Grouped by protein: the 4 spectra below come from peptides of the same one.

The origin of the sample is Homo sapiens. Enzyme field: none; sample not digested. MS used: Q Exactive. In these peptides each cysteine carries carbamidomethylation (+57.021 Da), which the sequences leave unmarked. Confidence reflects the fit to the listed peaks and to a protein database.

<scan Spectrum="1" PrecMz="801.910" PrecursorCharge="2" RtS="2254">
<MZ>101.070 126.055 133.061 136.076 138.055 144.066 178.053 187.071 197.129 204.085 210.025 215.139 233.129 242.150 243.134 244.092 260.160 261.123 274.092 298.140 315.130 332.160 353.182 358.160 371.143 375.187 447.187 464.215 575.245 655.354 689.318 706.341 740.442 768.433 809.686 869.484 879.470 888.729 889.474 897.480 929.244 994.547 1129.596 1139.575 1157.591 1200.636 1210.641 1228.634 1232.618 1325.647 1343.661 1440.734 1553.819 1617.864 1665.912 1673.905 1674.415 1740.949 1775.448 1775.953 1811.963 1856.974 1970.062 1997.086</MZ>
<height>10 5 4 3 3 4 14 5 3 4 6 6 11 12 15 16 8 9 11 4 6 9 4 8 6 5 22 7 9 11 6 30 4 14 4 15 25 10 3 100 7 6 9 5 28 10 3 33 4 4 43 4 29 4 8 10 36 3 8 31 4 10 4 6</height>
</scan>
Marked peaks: 260.160 [y2] | 375.187 [y3] | 706.341 [y6] | 1232.618 [y10] | 243.134 [b2] | 655.354 [b5] | 768.433 [b6] | 897.480 [b7] | 1157.591 [b9] | 1228.634 [b10] | 1343.661 [b11] | 242.150 [y2-H2O] | 358.160 [y3-NH3] | 689.318 [y6-NH3] | 353.182 [b3-H2O] | 879.470 [b7-H2O] | 1139.575 [b9-H2O] | 1325.647 [b11-H2O] | 215.139 [a2] | 740.442 [a6] | 869.484 [a7] | 1129.596 [a9] | 1200.636 [a10] | 187.071 [AD internal] | 233.129 [PY-CO internal] | 244.092 [DQ internal] | 261.123 [PY internal] | 315.130 [ADQ internal] | 332.160 [PYA internal] | 447.187 [PYAD internal] | 575.245 [PYADQ internal] | 101.070 [imm(Q)] | 136.076 [imm(Y)]
Best match: ELQQRLEPYADQL [99%]

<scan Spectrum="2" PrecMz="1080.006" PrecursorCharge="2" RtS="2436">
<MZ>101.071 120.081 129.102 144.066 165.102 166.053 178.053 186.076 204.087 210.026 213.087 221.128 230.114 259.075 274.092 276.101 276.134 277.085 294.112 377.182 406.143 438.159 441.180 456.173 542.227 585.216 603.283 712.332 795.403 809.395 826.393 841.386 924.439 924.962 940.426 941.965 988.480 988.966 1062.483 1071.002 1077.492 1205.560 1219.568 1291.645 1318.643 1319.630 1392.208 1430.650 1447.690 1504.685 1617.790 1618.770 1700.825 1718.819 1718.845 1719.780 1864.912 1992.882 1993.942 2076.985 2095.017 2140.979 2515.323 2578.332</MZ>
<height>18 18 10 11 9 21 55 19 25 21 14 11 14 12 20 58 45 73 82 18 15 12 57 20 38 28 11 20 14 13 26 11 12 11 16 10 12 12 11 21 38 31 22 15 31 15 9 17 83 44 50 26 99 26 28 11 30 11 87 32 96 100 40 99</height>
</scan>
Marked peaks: 166.053 [y1] | 294.112 [y2] | 441.180 [y3] | 542.227 [y4] | 712.332 [y6] | 841.386 [y7] | 1219.568 [y10] | 456.173 [b4] | 585.216 [b5] | 826.393 [b7] | 940.426 [b8] | 1077.492 [b9] | 1205.560 [b10] | 603.283 [b10^2] | 1318.643 [b11] | 1447.690 [b12] | 1504.685 [b13] | 1617.790 [b14] | 809.395 [b14^2] | 1718.845 [b15] | 1993.942 [b17] | 230.114 [y2-CH4SO] | 276.101 [y2-H2O] | 277.085 [y2-NH3] | 377.182 [y3-CH4SO] | 438.159 [b4-H2O] | 1430.650 [b12-NH3] | 1700.825 [b15-H2O] | 924.439 [b16-H2O^2] | 988.480 [b17-H2O^2] | 988.966 [b17-NH3^2] | 1071.002 [precursor-H2O^2] | 276.134 [FQ internal] | 101.071 [imm(Q)] | 120.081 [imm(F)]
Best match: [Gln->pyro-Glu]-QDTQEKLNHQLEGLTFQM[Oxidation] [99%]

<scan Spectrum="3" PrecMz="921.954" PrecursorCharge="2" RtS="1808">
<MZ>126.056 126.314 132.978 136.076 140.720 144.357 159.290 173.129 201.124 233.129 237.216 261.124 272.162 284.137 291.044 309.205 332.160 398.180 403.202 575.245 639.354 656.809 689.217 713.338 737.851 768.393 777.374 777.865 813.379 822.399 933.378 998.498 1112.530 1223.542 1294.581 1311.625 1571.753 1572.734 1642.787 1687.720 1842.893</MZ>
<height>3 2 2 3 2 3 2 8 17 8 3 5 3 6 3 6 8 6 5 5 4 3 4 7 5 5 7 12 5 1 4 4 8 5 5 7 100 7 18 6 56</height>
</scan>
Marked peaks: 284.137 [y2] | 398.180 [y3] | 639.354 [y5] | 768.393 [y6] | 1112.530 [y9] | 1311.625 [y11] | 737.851 [y12^2] | 1571.753 [y13] | 1642.787 [y14] | 201.124 [b2] | 272.162 [b3] | 777.374 [y13-H2O^2] | 777.865 [y13-NH3^2] | 813.379 [y14-NH3^2] | 173.129 [a2] | 1842.893 [precursor] | 233.129 [PY-CO internal] | 261.124 [PY internal] | 332.160 [APY internal] | 403.202 [APYA internal] | 575.245 [PYAQD internal] | 136.076 [imm(Y)]
Best match: SLAPYAQDTQEKLNHQ [99%]

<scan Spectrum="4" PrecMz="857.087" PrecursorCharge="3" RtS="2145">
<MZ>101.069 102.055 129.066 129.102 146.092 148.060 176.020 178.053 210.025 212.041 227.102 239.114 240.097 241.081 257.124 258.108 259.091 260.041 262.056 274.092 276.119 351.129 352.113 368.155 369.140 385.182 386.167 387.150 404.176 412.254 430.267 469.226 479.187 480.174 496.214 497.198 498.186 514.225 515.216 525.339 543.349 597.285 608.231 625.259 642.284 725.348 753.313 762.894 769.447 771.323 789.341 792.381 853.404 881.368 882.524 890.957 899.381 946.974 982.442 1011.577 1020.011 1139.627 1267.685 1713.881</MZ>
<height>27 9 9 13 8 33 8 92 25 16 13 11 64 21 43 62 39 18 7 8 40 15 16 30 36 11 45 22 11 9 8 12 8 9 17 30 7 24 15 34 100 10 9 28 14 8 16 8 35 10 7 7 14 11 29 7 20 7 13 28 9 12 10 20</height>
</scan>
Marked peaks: 148.060 [y1] | 276.119 [y2] | 404.176 [y3] | 789.341 [y6] | 430.267 [b4] | 543.349 [b5] | 769.447 [b7] | 882.524 [b8] | 1011.577 [b9] | 1139.627 [b10] | 1267.685 [b11] | 762.894 [b13^2] | 890.957 [b15^2] | 258.108 [y2-H2O] | 259.091 [y2-NH3] | 386.167 [y3-H2O] | 387.150 [y3-NH3] | 514.225 [y4-H2O] | 515.216 [y4-NH3] | 771.323 [y6-H2O] | 899.381 [y7-H2O] | 412.254 [b4-H2O] | 525.339 [b5-H2O] | 227.102 [PE internal] | 257.124 [QQ internal] | 385.182 [QQQ internal] | 469.226 [PELE internal] | 597.285 [PELEQ internal] | 725.348 [PELEQQ internal] | 102.055 [imm(E)]
Best match: KTLSLPELEQQQEQQQEQQQE [99%]

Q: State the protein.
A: Apolipoprotein A-IV (APOA4, P06727).

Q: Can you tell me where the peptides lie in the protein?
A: ELQQRLEPYADQL (130-142), SLAPYAQDTQEKLNHQ (222-237), QDTQEKLNHQLEGLTFQM (228-245), KTLSLPELEQQQEQQQEQQQE (366-386).

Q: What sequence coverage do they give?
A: They cover 15% of the protein, 58 of its 396 residues.